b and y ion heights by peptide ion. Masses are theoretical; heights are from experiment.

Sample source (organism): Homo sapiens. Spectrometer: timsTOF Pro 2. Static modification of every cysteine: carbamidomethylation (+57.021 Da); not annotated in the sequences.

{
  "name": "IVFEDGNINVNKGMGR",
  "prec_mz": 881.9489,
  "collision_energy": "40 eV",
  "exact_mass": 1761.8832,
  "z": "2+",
  "peak_list": [[360.228, 667, "b3"], [420.202, 770, "y4"], [489.271, 736, "b4"], [548.297, 345, "y5"], [661.319, 712, "b6"], [662.340, 471, "y6"], [761.409, 494, "y7"], [775.362, 644, "b7"], [875.452, 816, "y8"], [888.446, 678, "b8"], [1002.489, 126, "b9"], [1101.557, 529, "b10"], [1102.579, 712, "y10"], [1159.600, 494, "y11"], [1274.627, 517, "y12"], [1403.670, 1000, "y13"]]
}

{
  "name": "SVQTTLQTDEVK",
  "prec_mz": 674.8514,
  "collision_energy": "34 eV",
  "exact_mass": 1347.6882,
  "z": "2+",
  "peak_list": [[246.181, 34, "y2"], [315.166, 310, "b3"], [375.224, 61, "y3"], [416.214, 137, "b4"], [490.251, 112, "y4"], [517.262, 83, "b5"], [591.298, 548, "y5"], [630.346, 26, "b6"], [719.357, 607, "y6"], [758.404, 24, "b7"], [832.441, 503, "y7"], [859.452, 34, "b8"], [933.489, 547, "y8"], [974.479, 23, "b9"], [1034.536, 1000, "y9"], [1103.521, 25, "b10"], [1162.595, 157, "y10"], [1202.590, 21, "b11"]]
}

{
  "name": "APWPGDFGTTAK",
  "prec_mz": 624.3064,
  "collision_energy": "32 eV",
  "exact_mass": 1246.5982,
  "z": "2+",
  "peak_list": [[355.176, 761, "b3"], [452.229, 109, "b4"], [477.267, 359, "y5"], [624.278, 793, "b6"], [624.335, 413, "y6"], [739.362, 120, "y7"], [796.384, 380, "y8"], [893.436, 1000, "y9"], [1030.463, 533, "b10"], [1079.516, 891, "y10"], [1101.500, 359, "b11"]]
}

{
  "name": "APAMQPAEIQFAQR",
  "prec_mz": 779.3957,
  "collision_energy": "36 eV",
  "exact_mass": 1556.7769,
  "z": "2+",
  "peak_list": [[240.134, 450, "b3"], [303.178, 343, "y2"], [371.175, 148, "b4"], [374.215, 361, "y3"], [499.233, 1000, "b5"], [521.283, 65, "y4"], [596.286, 160, "b6"], [649.342, 337, "y5"], [667.323, 325, "b7"], [762.426, 278, "y6"], [796.366, 391, "b8"], [891.468, 260, "y7"], [909.450, 207, "b9"], [962.505, 290, "y8"], [1037.508, 148, "b10"], [1059.558, 420, "y9"], [1187.617, 118, "y10"], [1318.657, 219, "y11"]]
}

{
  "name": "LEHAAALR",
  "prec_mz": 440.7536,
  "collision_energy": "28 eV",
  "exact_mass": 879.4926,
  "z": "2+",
  "peak_list": [[288.203, 73, "y2"], [359.240, 187, "y3"], [380.193, 112, "b3"], [430.277, 470, "y4"], [451.230, 50, "b4"], [501.314, 1000, "y5"], [522.267, 66, "b5"], [593.304, 63, "b6"], [638.373, 297, "y6"], [706.388, 40, "b7"], [767.416, 140, "y7"]]
}

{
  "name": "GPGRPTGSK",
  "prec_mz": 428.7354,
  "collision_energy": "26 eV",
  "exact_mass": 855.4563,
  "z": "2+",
  "peak_list": [[212.103, 122, "b3"], [623.326, 146, "b7"], [645.368, 259, "y6"], [702.389, 1000, "y7"], [799.442, 42, "y8"]]
}

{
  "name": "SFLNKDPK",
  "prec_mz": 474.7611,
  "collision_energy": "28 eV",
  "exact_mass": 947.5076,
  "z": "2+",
  "peak_list": [[244.166, 830, "y2"], [348.192, 235, "b3"], [359.193, 341, "y3"], [462.235, 406, "b4"], [487.287, 388, "y4"], [590.330, 177, "b5"], [601.330, 347, "y5"], [705.357, 865, "b6"], [714.414, 1000, "y6"], [802.409, 394, "b7"], [861.483, 412, "y7"]]
}

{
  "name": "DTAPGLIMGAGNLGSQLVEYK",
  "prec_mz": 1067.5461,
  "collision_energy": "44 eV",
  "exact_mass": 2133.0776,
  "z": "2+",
  "peak_list": [[385.172, 607, "b4"], [668.361, 848, "b7"], [799.402, 1000, "b8"], [923.483, 570, "y8"], [927.460, 418, "b10"], [1150.610, 418, "y10"], [1335.690, 607, "y13"], [1466.731, 139, "y14"]]
}

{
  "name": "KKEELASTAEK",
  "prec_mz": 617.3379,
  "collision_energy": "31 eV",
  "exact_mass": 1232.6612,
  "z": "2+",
  "peak_list": [[257.197, 813, "b2"], [347.193, 960, "y3"], [386.240, 373, "b3"], [448.240, 507, "y4"], [606.309, 1000, "y6"], [719.393, 907, "y7"], [786.436, 293, "b7"], [848.436, 560, "y8"], [887.483, 560, "b8"], [958.520, 480, "b9"], [977.479, 894, "y9"], [1087.563, 267, "b10"], [1105.573, 387, "y10"]]
}